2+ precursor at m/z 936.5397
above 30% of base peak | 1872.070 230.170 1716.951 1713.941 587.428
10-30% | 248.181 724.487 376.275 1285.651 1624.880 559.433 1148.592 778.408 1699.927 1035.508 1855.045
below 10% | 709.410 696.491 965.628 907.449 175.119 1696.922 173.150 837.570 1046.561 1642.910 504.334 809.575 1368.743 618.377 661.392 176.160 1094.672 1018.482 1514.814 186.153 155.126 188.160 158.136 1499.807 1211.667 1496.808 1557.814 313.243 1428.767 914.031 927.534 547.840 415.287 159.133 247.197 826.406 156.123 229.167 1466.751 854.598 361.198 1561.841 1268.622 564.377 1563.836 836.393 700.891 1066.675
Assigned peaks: {"p": 1872.070, "intact tag": 230.170, "b1": 587.428, "b2": 724.487, "y1": 376.275, "y8": 1285.651, "a1": 559.433, "y7": 1148.592, "y4": 778.408, "y6": 1035.508, "a2": 696.491, "b4": 965.628, "y5": 907.449, "b3": 837.570, "y2": 504.334, "a3": 809.575, "b7": 1368.743, "y3": 618.377, "b5": 1094.672, "y6-NH3": 1018.482, "b8": 1496.808, "p-H2O 2+": 927.534, "b5 2+": 547.840, "y8-NH3": 1268.622, "a5": 1066.675}
Peptide: (tmt)-K(tmt)HLQEC(cam)NQK(tmt) 0.99
Elemental formula: C72[13C]12H141N20[15N]3O22S
Theoretical neutral mass: 1871.0656 Da
Intensity explained: 58%
Bond coverage: 8 of 8
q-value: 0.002
Observed mass: 1871.065 Da

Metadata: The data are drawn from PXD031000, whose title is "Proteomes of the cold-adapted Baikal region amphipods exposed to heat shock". Experimental condition: organism: Eulimnogammarus cyaneus; material: whole body; mixed conditions: heat shock (24.6 °C, 24 h), control 6 °C before and after exposition, pooled reference. The protein sample was treated with trypsin for digestion. The spectra were recorded on Q Exactive. Peaks come from MaxQuant's processed lists, in which most multiply charged fragments are given as 1+.